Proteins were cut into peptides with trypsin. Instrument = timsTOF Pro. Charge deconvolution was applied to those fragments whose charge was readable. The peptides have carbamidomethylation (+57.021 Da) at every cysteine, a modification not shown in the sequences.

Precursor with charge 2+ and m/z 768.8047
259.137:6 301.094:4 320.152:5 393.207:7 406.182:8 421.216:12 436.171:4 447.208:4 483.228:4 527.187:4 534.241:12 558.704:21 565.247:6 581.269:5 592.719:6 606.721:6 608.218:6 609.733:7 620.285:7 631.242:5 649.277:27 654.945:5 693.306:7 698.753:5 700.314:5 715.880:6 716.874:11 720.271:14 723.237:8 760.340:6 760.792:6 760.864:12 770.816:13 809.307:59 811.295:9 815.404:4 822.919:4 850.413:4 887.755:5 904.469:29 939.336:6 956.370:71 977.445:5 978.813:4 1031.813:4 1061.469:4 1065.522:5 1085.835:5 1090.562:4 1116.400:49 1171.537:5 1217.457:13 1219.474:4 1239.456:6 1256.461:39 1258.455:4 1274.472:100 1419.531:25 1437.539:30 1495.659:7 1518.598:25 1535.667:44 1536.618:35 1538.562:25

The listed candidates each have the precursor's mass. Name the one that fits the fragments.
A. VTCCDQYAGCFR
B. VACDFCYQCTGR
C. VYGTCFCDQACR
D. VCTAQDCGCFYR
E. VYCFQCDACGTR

It's C: VYGTCFCDQACR.

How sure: secure, 99%
Assigned peaks:
406.182  y3
421.216  b4
534.241  y4
558.704  y8²⁺
649.277  y5
809.307  y6
939.336  y7-NH3
956.370  y7
1116.400  y8
1217.457  y9
1256.461  y10-H2O
1274.472  y10
1419.531  y11-H2O
1437.539  y11